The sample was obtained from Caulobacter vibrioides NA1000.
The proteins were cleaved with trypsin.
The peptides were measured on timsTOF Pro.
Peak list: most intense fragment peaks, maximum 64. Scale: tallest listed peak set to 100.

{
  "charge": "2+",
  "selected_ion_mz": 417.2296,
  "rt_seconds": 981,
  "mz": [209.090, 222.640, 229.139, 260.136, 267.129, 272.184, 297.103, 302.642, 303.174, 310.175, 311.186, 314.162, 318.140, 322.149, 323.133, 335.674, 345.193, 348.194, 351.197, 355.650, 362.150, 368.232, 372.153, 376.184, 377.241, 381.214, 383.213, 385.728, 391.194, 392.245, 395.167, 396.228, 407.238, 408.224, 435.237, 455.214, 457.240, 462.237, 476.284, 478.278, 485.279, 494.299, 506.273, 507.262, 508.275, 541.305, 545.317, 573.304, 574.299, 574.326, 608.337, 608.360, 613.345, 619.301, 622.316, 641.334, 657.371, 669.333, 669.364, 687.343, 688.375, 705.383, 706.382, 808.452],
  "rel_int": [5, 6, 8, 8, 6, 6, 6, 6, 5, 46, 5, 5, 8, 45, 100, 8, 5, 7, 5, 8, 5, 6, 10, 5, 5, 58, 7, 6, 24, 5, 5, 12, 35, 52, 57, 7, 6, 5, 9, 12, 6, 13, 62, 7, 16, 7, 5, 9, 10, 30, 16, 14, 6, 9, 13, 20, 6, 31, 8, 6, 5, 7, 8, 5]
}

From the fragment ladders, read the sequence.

The precursor sits at m/z 417.2296 with charge 2+, so the neutral mass is 832.445 Da.

From the C-terminus, the y series, with water plus one proton (19.018) as its origin:
y2 310.175: +291.157 = a gap that could be K + Y
y3 381.214: +71.039 = A
y4 494.299: +113.085 = L/I
y5 608.337: +114.038 = N
y6 705.383: +97.046 = P
From the last y ion up to MH+: 128.07 = Q

Sequence with mass gaps: QPNLA<gap 291.157>. Mass does not tell L from I, so L stands for either.

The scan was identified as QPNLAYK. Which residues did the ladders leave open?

YK accounts for the 291.157 gap (calc. 291.158).
Total: 832.444 Da calculated, 832.445 Da from the precursor.

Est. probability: 99%
What each peak is:
310.18 → y2
381.21 → y3
494.30 → y4
608.34 → y5
705.38 → y6
687.34 → b6
476.28 → y4-18
688.38 → y6-17
209.09 → b2-17
322.15 → b3-18
323.13 → b3-17
435.24 → b4-18
506.27 → b5-18
507.26 → b5-17
669.33 → b6-18
408.22 → precursor-18^2